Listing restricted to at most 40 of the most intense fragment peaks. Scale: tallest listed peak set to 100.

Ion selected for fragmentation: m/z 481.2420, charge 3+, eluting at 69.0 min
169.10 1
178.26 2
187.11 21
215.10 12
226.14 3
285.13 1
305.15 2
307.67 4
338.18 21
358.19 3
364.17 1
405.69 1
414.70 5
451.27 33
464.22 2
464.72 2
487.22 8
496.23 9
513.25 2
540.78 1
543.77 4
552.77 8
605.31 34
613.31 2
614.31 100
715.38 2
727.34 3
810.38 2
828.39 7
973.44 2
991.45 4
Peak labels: 226.14: y3^2 | 338.18: y2 | 358.19: b7^2 | 364.17: y5^2 | 451.27: y3 | 487.22: b9-H2O^2 | 496.23: b9^2 | 543.77: b10-H2O^2 | 552.77: b10^2 | 715.38: b7 | 727.34: y5 | 973.44: b9-H2O | 991.45: b9
Top hit: EAALSRSM[Oxidation]ELYR
Confidence: 0.90
Mods: oxidation on M8
Precursor error: +0.7 ppm
From protein: VPS9 domain-containing protein 1 (VPS9D1, Q9Y2B5)
Taxon: Homo sapiens
Measured neutral mass: 1440.704 Da
Residues whose order the peaks leave open: E1-S7, M8-E9, Y11-R12

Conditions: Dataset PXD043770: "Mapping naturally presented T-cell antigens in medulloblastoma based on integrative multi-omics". The sample analysed here came from Homo sapiens. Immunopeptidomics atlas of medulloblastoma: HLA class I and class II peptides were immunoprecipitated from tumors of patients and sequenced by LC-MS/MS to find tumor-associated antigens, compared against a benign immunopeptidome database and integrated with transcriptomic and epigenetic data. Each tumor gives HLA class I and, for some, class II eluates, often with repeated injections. The sample: material: brain tumor tissue; clinical group: medulloblastoma; extract: HLA class I immunoprecipitation (W6/32). Measurement was carried out with no protease digestion. Instrument used: Orbitrap Fusion Lumos. Fragmentation used: CID.